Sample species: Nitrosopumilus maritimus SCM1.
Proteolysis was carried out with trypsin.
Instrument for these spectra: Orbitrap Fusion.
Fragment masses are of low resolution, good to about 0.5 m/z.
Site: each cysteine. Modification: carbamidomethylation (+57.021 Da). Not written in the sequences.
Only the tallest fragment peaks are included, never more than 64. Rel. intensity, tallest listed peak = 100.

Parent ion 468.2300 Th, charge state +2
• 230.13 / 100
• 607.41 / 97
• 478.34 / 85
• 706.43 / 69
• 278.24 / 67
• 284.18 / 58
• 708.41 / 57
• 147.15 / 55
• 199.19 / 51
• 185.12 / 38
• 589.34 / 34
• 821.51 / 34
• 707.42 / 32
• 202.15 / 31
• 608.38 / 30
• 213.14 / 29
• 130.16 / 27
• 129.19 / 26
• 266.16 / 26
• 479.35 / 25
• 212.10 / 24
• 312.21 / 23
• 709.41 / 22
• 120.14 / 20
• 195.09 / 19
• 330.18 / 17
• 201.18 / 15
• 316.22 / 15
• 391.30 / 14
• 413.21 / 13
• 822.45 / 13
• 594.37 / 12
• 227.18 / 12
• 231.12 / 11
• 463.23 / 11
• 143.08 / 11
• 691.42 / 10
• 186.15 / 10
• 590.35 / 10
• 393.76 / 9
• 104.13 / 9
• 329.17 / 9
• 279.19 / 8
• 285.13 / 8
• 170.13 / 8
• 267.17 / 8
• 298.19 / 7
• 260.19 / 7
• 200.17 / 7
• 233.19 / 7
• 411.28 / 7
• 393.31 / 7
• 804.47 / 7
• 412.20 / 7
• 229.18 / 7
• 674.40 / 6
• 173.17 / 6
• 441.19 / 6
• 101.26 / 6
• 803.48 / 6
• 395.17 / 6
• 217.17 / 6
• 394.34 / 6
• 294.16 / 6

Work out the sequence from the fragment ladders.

Charge 2+ and m/z 468.2300 put the neutral mass of the precursor at 934.445 Da.

y ions read from the C-terminal end; the starting point is water plus a proton (19.018):
y1 147.15: +128.13 = K/Q
y2 278.24: +131.09 = M
y3 391.30: +113.06 = L/I
y4 478.34: +87.04 = S
y5 607.41: +129.07 = E
y6 706.43: +99.02 = V
Last y ion to whole peptide (MH+): 229.02 = a mass that would fit D + N, or K/Q + T

b-ion series, N-terminus onward, starting at 1.007 (a proton):
b2 230.13: +229.12 = a mass that would fit D + N, or K/Q + T
b3 329.17: +99.04 = V

Together the steps give <229.12>VESLM(K/Q), with each open stretch written as its mass. L = Leu or Ile.

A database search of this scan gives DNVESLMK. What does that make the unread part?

Gap 229.12 -> DN (229.070)
Total: 934.443 Da calculated, 934.445 Da from the precursor.

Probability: 99%
What each peak is: 104.13 [imm. M] | 129.19 [y1-H2O] | 130.16 [y1-NH3] | 147.15 [y1] | 202.15 [a2] | 212.10 [b2-H2O] | 213.14 [b2-NH3] | 230.13 [b2] | 260.19 [y2-H2O] | 278.24 [y2] | 312.21 [b3-NH3] | 329.17 [b3] | 391.30 [y3] | 441.19 [b4-NH3] | 478.34 [y4] | 479.35 [y4 isotope] | 607.41 [y5] | 608.38 [y5 isotope] | 706.43 [y6] | 707.42 [y6 isotope] | 803.48 [y7-NH3]